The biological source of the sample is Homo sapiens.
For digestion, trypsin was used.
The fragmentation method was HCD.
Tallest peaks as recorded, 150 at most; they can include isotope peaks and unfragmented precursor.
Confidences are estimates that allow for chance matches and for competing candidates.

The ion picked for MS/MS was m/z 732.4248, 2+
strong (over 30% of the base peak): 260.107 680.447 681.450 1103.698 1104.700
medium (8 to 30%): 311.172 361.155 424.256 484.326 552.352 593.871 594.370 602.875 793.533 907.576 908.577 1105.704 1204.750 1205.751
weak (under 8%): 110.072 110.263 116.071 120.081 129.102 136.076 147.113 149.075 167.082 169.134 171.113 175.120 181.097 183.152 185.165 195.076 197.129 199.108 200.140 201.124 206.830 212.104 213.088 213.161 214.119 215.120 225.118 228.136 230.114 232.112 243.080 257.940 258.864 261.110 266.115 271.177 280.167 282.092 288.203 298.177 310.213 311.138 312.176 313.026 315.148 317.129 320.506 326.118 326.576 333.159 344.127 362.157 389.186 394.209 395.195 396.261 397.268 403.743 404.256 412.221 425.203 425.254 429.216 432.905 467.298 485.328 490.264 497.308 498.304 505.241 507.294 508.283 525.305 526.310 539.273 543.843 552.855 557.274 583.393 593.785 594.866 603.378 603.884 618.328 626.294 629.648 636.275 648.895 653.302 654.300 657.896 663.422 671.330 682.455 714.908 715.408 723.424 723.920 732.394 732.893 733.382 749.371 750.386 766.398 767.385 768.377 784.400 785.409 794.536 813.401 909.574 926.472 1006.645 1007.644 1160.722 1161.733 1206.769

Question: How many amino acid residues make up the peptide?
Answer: Residues: 13.

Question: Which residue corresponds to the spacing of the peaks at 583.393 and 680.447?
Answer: A residue mass of 97.053, that of proline (P), matches the observed gap of 97.054.

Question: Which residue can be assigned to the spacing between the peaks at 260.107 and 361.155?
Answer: The separation is 101.048, consistent with threonine (T) at residue mass 101.048.

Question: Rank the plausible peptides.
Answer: MQTPVNIPVPVLR [near certain]

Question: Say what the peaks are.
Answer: 175.120 is y1 | 288.203 is y2 | 484.326 is y4 | 583.393 is y5 | 680.447 is y6 | 793.533 is y7 | 907.576 is y8 | 1006.645 is y9 | 1103.698 is y10 | 552.352 is y10++ | 1204.750 is y11 | 602.875 is y11++ | 260.107 is b2 | 361.155 is b3 | 557.274 is b5 | 784.400 is b7 | 271.177 is y2-NH3 | 467.298 is y4-NH3 | 663.422 is y6-NH3 | 543.843 is y10-NH3++ | 593.871 is y11-H2O++ | 657.896 is y12-H2O++ | 243.080 is b2-NH3 | 344.127 is b3-NH3 | 654.300 is b6-NH3 | 766.398 is b7-H2O | 767.385 is b7-NH3 | 232.112 is a2 | 333.159 is a3 | 723.424 is parent-H2O++ | 723.920 is parent-NH3++ | 169.134 is internal PV-CO | 171.113 is internal TP-CO | 181.097 is internal TP-H2O | 185.165 is internal VL-CO | 197.129 is internal PV | 199.108 is internal TP | 200.140 is internal NI-CO | 212.104 is internal QT-H2O | 213.161 is internal VL | 214.119 is internal VN | 228.136 is internal NI | 230.114 is internal QT | 280.167 is internal TPV-H2O | 298.177 is internal TPV | 310.213 is internal IPV | 311.172 is internal PVN | 412.221 is internal TPVN | 424.256 is internal PVNI | 261.110 is b2 iso1 | 312.176 is internal PVN iso1 | 362.157 is b3 iso1 | 485.328 is y4 iso1 | 552.855 is y10++ iso1 | 594.370 is y11-H2O++ iso1 | 594.866 is y11-H2O++ iso2 | 603.378 is y11++ iso1 | 603.884 is y11++ iso2 | 681.450 is y6 iso1 | 682.455 is y6 iso2 | 785.409 is b7 iso1 | 794.536 is y7 iso1 | 908.577 is y8 iso1 | 909.574 is y8 iso2 | 1007.644 is y9 iso1 | 1104.700 is y10 iso1 | 1105.704 is y10 iso2 | 1205.751 is y11 iso1